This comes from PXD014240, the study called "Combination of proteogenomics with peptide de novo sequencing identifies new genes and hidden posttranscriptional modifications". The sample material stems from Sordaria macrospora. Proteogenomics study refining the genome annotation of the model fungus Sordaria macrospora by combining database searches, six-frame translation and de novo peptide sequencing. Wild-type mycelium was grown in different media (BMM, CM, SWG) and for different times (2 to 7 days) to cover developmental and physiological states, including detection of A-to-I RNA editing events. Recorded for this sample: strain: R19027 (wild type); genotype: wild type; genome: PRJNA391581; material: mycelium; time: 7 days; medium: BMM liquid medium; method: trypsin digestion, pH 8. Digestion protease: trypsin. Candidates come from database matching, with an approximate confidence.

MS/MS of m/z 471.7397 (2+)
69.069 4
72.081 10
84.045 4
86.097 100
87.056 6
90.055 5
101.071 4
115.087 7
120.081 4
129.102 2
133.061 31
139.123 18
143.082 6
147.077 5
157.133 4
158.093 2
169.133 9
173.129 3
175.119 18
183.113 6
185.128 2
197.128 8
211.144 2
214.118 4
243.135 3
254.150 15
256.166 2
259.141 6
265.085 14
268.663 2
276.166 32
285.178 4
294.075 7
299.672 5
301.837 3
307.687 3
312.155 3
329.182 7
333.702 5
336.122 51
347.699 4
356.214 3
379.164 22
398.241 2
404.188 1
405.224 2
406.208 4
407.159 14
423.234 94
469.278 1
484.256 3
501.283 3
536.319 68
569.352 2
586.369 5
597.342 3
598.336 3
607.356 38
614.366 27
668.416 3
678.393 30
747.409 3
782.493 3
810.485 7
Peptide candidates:
- IC(+47.98)AALFTR, 90%
Mass error: +0.8 ppm; Bond coverage: 6 of 7; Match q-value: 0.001; Protein: Exportin-T (SMACR_02296, A0A8S8ZLK7); Position in protein: 41-48; Taxon: Sordaria macrospora; Observed mass: 941.465 Da
Peak labels:
y1 175.12
y2 276.17
y3 423.23
y4 536.32
y4^2 268.66
y5 607.36
y6 678.39
b2 265.09
b3 336.12
b4 407.16
y1-17 158.09
y2-17 259.14
y3-18 405.22
y3-17 406.21
a4 379.16
int AA-28 115.09
int AA 143.08
int AL-28 157.13
int AL 185.13
int AAL 256.17
int C(+47.98)AA 294.08
immonium L/I 86.10
immonium F 120.08